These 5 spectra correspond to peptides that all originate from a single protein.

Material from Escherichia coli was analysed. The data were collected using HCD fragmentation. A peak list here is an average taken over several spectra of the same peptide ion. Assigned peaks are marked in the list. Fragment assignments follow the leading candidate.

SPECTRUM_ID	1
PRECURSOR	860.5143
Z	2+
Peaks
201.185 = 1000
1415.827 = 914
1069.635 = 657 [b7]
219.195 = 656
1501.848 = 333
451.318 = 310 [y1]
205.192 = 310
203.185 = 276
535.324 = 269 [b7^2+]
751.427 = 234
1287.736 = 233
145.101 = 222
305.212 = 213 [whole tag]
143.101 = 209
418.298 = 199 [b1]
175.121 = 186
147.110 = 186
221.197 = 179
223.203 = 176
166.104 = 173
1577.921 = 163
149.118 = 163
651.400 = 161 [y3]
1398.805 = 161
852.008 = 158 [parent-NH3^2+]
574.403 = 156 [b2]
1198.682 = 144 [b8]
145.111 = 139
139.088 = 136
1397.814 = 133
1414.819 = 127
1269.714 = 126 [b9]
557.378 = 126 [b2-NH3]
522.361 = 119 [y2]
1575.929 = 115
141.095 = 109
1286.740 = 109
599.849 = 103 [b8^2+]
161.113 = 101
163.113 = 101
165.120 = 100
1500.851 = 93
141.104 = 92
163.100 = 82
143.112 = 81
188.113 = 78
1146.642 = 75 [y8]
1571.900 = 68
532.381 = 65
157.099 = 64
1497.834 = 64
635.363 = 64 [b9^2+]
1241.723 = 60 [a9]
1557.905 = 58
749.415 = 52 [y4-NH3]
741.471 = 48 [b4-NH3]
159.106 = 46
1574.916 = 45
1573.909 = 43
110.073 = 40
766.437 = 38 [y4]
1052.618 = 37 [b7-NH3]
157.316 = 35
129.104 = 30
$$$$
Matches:
  (itraq8)-LRPSPVDEAK(itraq8): 0.99

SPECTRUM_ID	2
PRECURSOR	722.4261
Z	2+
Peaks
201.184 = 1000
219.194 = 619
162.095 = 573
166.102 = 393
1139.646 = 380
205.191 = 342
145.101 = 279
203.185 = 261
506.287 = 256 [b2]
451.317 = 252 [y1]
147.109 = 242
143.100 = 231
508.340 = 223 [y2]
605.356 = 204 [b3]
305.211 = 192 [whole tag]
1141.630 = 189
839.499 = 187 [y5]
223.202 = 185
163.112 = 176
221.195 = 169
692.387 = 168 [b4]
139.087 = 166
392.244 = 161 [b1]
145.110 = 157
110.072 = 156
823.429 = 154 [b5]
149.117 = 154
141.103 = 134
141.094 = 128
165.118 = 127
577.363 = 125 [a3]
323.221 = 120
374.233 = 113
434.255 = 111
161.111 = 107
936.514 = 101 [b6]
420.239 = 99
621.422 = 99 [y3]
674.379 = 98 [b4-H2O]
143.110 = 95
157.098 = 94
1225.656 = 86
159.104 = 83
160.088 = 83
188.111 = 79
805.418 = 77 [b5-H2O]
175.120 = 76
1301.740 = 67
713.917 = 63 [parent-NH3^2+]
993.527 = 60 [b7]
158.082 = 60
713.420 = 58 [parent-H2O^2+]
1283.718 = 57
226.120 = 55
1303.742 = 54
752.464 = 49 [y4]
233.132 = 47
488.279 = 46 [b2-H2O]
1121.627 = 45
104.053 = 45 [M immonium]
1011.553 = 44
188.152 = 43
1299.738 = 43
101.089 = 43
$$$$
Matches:
  (itraq8)-SNVSMLGK(itraq8): 0.99

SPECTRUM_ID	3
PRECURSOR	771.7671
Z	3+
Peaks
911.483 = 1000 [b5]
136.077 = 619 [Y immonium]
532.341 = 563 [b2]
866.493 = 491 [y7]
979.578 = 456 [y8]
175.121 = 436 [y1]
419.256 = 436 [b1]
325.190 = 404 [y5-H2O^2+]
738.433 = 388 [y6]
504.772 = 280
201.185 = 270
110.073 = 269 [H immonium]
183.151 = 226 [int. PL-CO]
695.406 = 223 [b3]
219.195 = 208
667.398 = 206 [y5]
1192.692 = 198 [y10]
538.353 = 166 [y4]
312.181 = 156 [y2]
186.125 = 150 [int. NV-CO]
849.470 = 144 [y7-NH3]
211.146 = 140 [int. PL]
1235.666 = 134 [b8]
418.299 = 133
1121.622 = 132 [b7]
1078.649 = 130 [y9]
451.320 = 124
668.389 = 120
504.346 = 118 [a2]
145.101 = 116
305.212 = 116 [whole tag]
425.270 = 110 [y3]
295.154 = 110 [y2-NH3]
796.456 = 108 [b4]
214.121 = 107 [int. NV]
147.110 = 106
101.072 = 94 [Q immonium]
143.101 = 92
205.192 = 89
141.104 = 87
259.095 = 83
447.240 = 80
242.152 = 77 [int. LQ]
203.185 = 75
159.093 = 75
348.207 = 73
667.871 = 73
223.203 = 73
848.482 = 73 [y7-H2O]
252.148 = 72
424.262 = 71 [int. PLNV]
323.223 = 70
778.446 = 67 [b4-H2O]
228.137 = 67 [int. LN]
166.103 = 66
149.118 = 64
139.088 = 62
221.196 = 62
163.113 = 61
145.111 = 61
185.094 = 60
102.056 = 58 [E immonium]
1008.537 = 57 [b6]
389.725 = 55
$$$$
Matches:
  (itraq8)-NIYTDPLNVLQAELLHR: 0.99

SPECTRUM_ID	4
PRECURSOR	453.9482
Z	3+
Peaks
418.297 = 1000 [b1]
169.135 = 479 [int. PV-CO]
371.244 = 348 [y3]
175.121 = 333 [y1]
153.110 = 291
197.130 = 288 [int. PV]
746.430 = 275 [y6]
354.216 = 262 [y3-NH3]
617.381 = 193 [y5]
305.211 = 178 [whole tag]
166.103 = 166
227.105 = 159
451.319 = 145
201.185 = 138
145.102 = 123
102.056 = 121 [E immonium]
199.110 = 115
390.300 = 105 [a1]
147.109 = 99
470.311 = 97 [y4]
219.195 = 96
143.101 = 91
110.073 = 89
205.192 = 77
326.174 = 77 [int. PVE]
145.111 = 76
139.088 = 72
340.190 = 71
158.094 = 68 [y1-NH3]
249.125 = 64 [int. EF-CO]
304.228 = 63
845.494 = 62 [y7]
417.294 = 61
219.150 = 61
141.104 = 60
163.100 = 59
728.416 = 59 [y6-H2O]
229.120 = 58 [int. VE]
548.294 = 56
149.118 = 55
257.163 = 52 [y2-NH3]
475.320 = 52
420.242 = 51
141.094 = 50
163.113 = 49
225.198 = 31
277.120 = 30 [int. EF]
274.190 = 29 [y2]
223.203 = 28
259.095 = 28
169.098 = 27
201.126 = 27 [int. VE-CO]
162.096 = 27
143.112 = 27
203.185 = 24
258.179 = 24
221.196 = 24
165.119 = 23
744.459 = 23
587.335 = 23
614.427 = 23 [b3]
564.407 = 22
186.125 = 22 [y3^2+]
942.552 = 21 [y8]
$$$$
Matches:
  (itraq8)-LPVEFVPVR: 0.99

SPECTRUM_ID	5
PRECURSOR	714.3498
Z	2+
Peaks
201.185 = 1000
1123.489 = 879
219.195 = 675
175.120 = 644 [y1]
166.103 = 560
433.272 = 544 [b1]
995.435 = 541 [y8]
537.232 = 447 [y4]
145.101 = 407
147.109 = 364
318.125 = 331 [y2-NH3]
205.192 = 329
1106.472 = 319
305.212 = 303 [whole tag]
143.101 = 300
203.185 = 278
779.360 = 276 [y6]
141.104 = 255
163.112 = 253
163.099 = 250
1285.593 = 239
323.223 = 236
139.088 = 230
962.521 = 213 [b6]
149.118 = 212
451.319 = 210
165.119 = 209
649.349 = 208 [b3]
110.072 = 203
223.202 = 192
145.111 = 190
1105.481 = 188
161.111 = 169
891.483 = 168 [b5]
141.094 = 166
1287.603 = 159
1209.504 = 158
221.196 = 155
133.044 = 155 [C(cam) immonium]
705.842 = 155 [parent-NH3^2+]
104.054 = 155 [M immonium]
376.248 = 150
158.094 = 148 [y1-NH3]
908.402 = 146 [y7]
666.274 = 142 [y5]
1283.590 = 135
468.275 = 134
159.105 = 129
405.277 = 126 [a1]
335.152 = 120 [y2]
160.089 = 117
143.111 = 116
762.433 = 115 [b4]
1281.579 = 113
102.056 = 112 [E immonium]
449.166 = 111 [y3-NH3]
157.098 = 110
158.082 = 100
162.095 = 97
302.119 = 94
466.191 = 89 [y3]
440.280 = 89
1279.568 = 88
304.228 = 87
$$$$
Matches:
  (itraq8)-QSELEAMC(cam)R: 0.99

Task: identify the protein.
Phosphoenolpyruvate carboxylase (ppc, P00864).

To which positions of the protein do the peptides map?
SNVSMLGK (10-17), LRPSPVDEAK (194-203), LPVEFVPVR (236-244), QSELEAMCR (747-755), NIYTDPLNVLQAELLHR (833-849).

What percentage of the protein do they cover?
The peptides include 53 of the 883 residues of the protein (6%).